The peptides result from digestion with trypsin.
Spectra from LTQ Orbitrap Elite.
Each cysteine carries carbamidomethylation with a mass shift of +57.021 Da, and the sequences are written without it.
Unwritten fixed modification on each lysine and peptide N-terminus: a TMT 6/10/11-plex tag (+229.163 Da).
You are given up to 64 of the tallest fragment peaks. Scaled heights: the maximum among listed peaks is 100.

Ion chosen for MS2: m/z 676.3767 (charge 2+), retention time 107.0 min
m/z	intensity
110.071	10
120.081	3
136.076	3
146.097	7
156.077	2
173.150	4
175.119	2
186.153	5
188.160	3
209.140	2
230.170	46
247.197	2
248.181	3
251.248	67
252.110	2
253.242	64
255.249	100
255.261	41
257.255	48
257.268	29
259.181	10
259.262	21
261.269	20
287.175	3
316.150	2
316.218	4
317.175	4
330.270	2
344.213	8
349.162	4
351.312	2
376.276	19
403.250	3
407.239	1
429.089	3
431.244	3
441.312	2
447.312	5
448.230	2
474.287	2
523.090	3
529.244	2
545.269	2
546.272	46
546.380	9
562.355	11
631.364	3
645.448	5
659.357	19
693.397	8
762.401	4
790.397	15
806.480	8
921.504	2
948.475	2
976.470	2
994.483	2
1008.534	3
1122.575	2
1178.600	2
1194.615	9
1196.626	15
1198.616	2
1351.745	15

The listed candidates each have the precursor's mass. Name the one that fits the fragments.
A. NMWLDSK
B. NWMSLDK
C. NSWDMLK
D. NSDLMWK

D

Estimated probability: 99%
What each peak is:
intact tag 230.170
SDL internal 316.150
a1 316.218
b1 344.213
y1 376.276
a2 403.250
b2 431.244
b3-NH3 529.244
b3 546.272
y2 562.355
a4 631.364
b4 659.357
y3 693.397
a5 762.401
b5 790.397
y4 806.480
y5 921.504
a6 948.475
b6 976.470
y6 1008.534
p 1351.745